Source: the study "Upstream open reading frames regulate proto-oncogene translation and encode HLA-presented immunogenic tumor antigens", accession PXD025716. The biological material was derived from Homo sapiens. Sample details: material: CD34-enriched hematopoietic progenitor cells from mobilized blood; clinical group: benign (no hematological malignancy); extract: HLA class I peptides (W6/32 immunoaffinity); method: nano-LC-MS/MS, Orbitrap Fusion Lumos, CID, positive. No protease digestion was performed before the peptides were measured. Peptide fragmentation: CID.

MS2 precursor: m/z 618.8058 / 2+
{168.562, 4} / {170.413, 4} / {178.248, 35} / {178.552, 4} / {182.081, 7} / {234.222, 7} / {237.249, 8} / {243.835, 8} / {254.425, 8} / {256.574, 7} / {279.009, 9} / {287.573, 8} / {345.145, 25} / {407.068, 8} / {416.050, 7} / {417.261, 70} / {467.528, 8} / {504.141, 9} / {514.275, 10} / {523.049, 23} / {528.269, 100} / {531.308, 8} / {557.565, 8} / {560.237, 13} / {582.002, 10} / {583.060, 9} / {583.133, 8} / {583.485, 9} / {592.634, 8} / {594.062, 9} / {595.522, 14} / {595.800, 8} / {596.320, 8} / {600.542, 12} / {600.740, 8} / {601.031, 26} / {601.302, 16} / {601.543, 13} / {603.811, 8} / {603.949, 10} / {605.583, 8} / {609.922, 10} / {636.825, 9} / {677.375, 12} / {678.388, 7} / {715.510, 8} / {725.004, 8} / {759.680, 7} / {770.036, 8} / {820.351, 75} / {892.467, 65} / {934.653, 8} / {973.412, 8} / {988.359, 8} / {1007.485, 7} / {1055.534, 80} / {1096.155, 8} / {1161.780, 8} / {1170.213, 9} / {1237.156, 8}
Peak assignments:
mz,ion
182.081,y1
345.145,y2
417.261,b3
528.269,b8 2+
560.237,y4
677.375,b5
820.351,y6
892.467,b7
1055.534,b8
ID: RLFPYSQYY
Reliability: almost certain, 99%
Other contenders: n/a
Modified residues: none
Error: -0.4 ppm
Matched intensity: 48%
From protein: DNA primase small subunit (PRIM1, P49642)
Protein positions: 19-27
Species: Homo sapiens
Order taken from the database: R1-F3, P4-Y5, S6-Q7